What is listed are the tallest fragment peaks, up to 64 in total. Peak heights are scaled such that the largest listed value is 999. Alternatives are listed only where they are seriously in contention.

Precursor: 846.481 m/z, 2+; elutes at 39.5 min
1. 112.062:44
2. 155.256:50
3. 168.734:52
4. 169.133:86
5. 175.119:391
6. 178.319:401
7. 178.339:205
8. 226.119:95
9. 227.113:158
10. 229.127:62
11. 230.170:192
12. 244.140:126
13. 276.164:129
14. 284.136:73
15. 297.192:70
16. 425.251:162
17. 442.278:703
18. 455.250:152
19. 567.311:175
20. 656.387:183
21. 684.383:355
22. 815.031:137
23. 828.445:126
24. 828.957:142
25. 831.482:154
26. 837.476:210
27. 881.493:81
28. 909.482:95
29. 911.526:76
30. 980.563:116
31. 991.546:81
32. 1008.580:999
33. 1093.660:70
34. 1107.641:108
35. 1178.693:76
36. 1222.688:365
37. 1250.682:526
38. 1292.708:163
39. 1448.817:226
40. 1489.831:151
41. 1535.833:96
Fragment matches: y1 +R at 175.119 | y4 +PVA at 442.278 | y9 at 911.526 | y10 +P at 1008.580 | y11 +V at 1107.641 | y12 +A at 1178.693 | y14 +GG at 1292.708 | y16 +GV at 1448.817 | b2 +SR at 244.140 | b8 at 684.383 | b11 +PGA at 909.482 | b11²⁺ at 455.250 | b14 +VLE at 1250.682 | y2-NH3 at 229.127 | y4-NH3 at 425.251 | b2-NH3 at 227.113 | b3-NH3 at 284.136 | b7-H2O at 567.311 | b12-NH3 at 991.546 | a8 at 656.387 | a11 at 881.493 | a14 at 1222.688 | prec-H2O²⁺ at 837.476 | PGA internal at 226.119
Ranking:
1) SRGVGGAVPGAVLEPVAR - near certain
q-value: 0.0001
From protein: Plakophilin-3 (PKP3, Q9Y446)
Neutral mass: 1690.947 Da
Order not shown by the fragments: S1-R2, G3-V4, G10-A11, V12-E14, P15-A17

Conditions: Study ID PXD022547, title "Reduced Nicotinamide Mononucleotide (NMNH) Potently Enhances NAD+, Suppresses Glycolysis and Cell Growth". This one is from Homo sapiens. Experimental condition: material: cultured cells. Digestion enzyme: trypsin. The instrument was Orbitrap Fusion Lumos, and the fragmentation method was HCD.